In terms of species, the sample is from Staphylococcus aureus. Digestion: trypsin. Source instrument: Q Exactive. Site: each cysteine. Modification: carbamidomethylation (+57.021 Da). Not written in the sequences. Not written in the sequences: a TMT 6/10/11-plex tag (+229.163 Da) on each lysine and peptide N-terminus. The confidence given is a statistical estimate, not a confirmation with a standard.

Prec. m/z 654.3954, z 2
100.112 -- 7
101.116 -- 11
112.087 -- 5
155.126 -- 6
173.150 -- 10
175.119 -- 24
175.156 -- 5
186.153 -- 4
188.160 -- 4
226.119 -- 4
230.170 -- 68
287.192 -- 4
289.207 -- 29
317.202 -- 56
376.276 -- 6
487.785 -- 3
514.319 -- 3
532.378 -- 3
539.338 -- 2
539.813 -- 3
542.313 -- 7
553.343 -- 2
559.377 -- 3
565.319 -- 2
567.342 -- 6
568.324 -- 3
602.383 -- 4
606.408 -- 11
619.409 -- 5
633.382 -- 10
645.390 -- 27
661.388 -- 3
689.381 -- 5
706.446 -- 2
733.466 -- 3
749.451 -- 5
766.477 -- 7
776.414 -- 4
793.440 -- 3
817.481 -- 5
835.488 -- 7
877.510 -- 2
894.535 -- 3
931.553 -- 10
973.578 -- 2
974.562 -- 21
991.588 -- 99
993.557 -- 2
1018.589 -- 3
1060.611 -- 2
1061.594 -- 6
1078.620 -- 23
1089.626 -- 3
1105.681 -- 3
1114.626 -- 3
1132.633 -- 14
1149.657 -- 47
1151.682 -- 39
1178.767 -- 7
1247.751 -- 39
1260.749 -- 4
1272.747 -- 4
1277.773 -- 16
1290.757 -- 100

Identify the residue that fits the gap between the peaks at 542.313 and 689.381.
Subtraction gives 147.068, which matches the residue mass of phenylalanine (F) (147.068).

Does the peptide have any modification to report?
No.

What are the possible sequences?
SPQFSKR
Estimated confidence: 0.99

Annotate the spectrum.
m/z 112.087: immonium R-17
m/z 175.119: y1
m/z 230.170: intact tag
m/z 289.207: a1
m/z 317.202: b1
m/z 487.785: y6-17^2
m/z 514.319: a3
m/z 532.378: y2
m/z 542.313: b3
m/z 567.342: b6^2
m/z 602.383: y3-17
m/z 619.409: y3
m/z 645.390: precursor-18^2
m/z 661.388: a4
m/z 689.381: b4
m/z 749.451: y4-17
m/z 766.477: y4
m/z 776.414: b5
m/z 817.481: int(PQFSK)
m/z 877.510: y5-17
m/z 894.535: y5
m/z 973.578: y6-18
m/z 974.562: y6-17
m/z 991.588: y6

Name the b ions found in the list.
b1, b3, b4, b5 and b6.